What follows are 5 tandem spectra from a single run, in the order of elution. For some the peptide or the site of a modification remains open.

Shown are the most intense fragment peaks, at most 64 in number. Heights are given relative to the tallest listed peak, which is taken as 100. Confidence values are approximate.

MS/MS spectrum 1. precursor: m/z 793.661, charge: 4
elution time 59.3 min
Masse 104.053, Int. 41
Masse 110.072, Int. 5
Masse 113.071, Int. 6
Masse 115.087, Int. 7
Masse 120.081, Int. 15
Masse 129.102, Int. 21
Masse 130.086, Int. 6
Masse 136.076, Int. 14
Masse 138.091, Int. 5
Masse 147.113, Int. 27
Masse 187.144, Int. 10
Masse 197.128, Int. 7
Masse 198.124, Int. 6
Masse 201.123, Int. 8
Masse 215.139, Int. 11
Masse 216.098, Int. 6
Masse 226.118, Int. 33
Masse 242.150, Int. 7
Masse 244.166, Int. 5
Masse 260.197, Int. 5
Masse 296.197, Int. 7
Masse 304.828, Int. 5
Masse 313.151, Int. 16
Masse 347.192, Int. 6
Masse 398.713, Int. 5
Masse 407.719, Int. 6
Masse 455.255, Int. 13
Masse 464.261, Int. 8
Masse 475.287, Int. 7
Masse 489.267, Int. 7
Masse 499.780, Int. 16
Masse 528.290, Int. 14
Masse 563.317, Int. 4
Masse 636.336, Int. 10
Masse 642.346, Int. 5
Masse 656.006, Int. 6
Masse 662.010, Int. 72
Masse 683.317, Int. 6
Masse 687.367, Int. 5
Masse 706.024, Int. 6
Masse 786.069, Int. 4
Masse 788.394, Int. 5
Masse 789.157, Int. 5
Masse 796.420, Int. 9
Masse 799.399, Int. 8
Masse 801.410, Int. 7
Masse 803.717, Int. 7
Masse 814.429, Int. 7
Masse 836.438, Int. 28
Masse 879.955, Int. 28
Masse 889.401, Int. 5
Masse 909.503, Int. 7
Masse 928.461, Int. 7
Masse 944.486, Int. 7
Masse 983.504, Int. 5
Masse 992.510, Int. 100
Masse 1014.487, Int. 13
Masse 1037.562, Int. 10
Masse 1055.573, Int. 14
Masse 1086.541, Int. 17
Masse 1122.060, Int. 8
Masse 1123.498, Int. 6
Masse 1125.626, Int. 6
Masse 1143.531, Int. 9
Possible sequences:
- LTVEQAATLAGMPQSPTAYNPVKNPDKAEK picked at isotope +2 - firm, 99%
PTMs: none
Chemical formula: C138H225N37O46S
Matched intensity: 72%
Bonds covered: 15 of 29
Protein: Penicillin-binding protein 1A/1B (ponA, P39793)
Ion assignments:
- y18++, 992.510
- y18+++, 662.010
- imm(M), 104.053
- internal PQ, 226.118
- y16++, 879.955
- y15++, 836.438
- y1, 147.113
- y1-H2O, 129.102
- y20++, 1086.541
- internal PQS, 313.151
- b11, 1055.573
- imm(Y), 136.076
- b2, 215.139
- b11-H2O, 1037.562
- a2, 187.144
- b8-H2O, 796.420
- internal TV, 201.123
- y21++, 1122.060
- internal LAG, 242.150
- y4, 475.287
- y7, 801.410
- b3-H2O, 296.197
- b2-H2O, 197.128
- b8, 814.429
- b9-H2O, 909.503
- y3, 347.192
- internal PQ-CO, 198.124
- y1-NH3, 130.086
- internal QS, 216.098
- y10, 1125.626
- y6, 687.367
- b6, 642.346
- y18-H2O++, 983.504
- y22+++, 786.069
- y10++, 563.317

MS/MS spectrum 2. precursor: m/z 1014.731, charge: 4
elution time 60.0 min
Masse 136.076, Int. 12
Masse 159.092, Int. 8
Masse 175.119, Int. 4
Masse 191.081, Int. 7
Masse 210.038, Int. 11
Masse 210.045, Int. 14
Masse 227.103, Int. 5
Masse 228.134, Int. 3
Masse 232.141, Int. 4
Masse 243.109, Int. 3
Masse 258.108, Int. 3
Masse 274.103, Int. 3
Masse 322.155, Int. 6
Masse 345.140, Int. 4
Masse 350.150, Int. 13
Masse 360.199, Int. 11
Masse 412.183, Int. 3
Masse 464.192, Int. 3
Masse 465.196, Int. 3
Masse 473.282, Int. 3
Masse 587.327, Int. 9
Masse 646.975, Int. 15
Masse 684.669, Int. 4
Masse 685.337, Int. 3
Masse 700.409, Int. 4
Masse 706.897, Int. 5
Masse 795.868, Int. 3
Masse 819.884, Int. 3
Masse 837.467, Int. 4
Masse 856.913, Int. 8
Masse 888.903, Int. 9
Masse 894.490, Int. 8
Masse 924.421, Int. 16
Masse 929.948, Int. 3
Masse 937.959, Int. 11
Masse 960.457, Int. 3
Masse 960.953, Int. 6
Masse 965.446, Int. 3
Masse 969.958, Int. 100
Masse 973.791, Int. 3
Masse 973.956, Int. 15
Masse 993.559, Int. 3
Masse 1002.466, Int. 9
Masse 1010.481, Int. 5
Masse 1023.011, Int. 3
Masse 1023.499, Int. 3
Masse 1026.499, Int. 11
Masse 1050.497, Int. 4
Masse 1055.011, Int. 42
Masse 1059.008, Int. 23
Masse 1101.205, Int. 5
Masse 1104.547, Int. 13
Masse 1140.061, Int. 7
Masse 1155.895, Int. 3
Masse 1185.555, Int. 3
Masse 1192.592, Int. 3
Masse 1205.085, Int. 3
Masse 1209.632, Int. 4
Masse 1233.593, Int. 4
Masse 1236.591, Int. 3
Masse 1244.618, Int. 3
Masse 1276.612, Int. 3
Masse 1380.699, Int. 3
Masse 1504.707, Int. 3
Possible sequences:
- YWNQYPHQTLTASGEAVGLPEGQM[+15.9949]GNSEVGHLNIGAGR picked at isotope +1 - firm, 99%
PTMs: oxidation on M24
Chemical formula: C175H264N52O58S
Matched intensity: 83%
Bonds covered: 21 of 37
Protein: 2,3-bisphosphoglycerate-independent phosphoglycerate mutase (gpmI, P39773)
Ion assignments:
- y19++, 969.958
- y21++, 1055.011
- b19++, 1059.008
- b16++, 924.421
- b17++, 973.956
- y19+++, 646.975
- y22++, 1104.547
- b2, 350.150
- imm(Y), 136.076
- y20++, 1026.499
- y4, 360.199
- y19-CH4SO++, 937.959
- b15++, 888.903
- b18++, 1002.466
- y6, 587.327
- y17++, 856.913
- imm(W), 159.092
- y9, 894.490
- y23++, 1140.061
- y19-H2O++, 960.953
- a2, 322.155
- internal PE, 227.103
- y12, 1209.632
- y2, 232.141
- b19-NH3++, 1050.497
- y8, 837.467
- y1, 175.119
- internal ASGE, 345.140
- y20+++, 684.669
- y7, 700.409
- y26++, 1276.612
- y5, 473.282
- y14, 1380.699
- internal SGE, 274.103
- b17-NH3++, 965.446
- internal GEA, 258.108
- y10, 993.559
- b13++, 795.868
- internal PEGQ, 412.183
- y21-CH4SO++, 1023.011
- internal LN, 228.134
- y16-NH3++, 819.884
- b3, 464.192
- internal NQ, 243.109
- y26-CH4SO++, 1244.618

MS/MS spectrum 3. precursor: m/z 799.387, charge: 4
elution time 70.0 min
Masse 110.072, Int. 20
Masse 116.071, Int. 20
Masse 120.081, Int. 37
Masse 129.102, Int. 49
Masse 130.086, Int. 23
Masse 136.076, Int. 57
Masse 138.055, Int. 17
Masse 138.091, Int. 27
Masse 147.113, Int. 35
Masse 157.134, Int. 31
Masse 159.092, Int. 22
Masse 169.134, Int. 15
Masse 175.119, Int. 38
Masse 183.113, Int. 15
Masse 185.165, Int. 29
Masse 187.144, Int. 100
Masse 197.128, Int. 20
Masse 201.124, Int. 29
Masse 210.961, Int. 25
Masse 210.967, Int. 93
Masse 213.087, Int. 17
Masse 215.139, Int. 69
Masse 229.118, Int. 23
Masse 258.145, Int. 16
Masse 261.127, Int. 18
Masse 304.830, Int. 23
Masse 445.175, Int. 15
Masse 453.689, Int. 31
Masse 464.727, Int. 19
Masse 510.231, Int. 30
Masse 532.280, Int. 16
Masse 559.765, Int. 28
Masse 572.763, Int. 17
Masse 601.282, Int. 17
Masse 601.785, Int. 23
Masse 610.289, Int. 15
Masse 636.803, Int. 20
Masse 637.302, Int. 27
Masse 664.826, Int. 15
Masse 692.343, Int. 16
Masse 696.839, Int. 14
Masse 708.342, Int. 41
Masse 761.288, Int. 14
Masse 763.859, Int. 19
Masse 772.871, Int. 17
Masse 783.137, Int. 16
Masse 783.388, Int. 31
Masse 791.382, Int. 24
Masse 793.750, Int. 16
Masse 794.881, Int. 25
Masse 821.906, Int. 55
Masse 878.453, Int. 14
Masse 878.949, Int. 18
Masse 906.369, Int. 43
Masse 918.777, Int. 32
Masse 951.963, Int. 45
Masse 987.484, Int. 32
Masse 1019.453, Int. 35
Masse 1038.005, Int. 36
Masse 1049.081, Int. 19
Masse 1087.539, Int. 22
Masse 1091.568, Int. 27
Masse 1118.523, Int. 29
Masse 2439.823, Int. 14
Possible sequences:
- NNDRENYIVTAM[+15.9949]LVQSALDTHDEVTTAR picked at isotope +2 - good, 90%
PTMs: oxidation on M12
Chemical formula: C132H214N40O50S
Matched intensity: 49%
Bonds covered: 13 of 27
Protein: Heptaprenyl diphosphate synthase component 1 (hepS, P31112)
Ion assignments:
- imm(Y), 136.076
- y15++, 821.906
- y17++, 951.963
- b7, 906.369
- y13++, 708.342
- y1, 175.119
- y19++, 1038.005
- b8, 1019.453
- y18++, 987.484
- b7++, 453.689
- b8++, 510.231
- b9, 1118.523
- internal VT, 201.124
- b9++, 559.765
- b11-H2O++ isotope, 637.302
- y7, 791.382
- internal LD, 229.118
- b10-H2O++ isotope, 601.785
- y20++, 1087.539
- b11-H2O++, 636.803
- imm(H), 110.072
- y8++, 464.727
- y14-NH3++, 763.859
- y16++ isotope, 878.949
- internal M[+15.9949]L, 261.127
- b10-H2O++, 601.282
- y10++, 572.763
- y19+++, 692.343
- internal VT-H2O, 183.113
- y12++, 664.826
- b10++, 610.289
- b7-NH3++, 445.175
- y16++, 878.453

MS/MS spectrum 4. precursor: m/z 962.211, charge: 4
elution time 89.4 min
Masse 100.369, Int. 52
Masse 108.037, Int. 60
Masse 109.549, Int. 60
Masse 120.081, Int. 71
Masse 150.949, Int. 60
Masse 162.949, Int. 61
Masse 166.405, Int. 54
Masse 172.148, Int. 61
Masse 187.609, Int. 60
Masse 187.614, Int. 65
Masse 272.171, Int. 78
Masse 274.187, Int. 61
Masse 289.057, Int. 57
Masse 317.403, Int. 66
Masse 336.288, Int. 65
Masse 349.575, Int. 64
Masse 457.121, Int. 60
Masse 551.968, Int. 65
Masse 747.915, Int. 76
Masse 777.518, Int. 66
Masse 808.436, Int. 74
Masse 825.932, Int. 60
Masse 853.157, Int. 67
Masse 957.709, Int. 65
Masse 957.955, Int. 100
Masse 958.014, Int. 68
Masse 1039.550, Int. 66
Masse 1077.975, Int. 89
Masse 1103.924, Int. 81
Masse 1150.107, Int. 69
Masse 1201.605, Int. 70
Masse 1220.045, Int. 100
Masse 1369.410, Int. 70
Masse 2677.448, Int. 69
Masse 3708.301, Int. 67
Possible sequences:
- KSVNQDEPTMYHLFYGDEVANPGTELTFFEIPR picked at isotope +1 - tentative, 60%
Ion assignments:
- b21++, 1220.045
- p-NH3++++ isotope, 957.955
- b18++, 1077.975
- y2, 272.171
- y6, 808.436
- imm(F), 120.081
- p-NH3++++, 957.709

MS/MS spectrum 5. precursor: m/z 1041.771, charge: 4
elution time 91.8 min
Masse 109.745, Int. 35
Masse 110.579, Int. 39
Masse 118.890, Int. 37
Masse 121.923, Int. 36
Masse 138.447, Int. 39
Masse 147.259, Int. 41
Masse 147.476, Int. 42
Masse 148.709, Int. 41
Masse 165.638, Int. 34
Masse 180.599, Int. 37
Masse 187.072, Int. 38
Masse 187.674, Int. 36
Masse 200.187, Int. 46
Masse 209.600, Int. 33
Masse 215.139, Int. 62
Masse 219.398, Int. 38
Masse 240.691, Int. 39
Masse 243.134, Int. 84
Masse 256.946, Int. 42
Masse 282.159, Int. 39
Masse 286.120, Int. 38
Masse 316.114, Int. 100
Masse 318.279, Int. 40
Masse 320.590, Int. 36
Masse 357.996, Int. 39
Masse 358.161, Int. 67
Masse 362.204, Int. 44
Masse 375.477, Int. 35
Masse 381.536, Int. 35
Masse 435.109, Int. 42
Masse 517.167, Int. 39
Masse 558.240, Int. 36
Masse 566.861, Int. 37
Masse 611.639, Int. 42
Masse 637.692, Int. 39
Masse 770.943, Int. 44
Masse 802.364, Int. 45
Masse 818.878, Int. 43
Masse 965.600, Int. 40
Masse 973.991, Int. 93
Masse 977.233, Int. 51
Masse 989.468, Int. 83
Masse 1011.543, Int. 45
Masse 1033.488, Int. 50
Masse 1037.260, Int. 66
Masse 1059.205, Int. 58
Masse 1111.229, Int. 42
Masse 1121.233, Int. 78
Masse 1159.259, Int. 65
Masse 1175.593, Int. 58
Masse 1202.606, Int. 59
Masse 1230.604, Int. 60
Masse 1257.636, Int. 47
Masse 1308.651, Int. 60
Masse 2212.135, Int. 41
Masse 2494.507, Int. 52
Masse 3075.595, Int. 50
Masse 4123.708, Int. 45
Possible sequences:
- LEDAEMITDDIFGLHIPAHVPGVPDHILQPENTWTNK picked at isotope +1 - tentative, 60%
Ion assignments:
- internal EDA, 316.114
- b2, 243.134
- y8, 989.468
- y30+++, 1121.233
- b3, 358.161
- p-NH3++++, 1037.260
- a2, 215.139
- y10, 1230.604
- y32+++, 1202.606
- y21++, 1175.593
- b7, 802.364
- y3, 362.204
- b5, 558.240

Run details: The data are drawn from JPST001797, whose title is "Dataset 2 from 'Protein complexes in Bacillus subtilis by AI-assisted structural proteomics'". The biological material was derived from Bacillus subtilis subsp. subtilis str. 168. Whole-cell crosslinking mass spectrometry maps protein-protein interactions in Bacillus subtilis. Cells were crosslinked in suspension with the cleavable crosslinker DSSO, lysed, and this dataset covers the cell debris (insoluble) proteome, digested, enriched and fractionated by strong cation exchange and peptide size exclusion chromatography. Interactions were used to validate AlphaFold-Multimer structural models. The protease here was trypsin. Spectra were acquired on Q Exactive HF.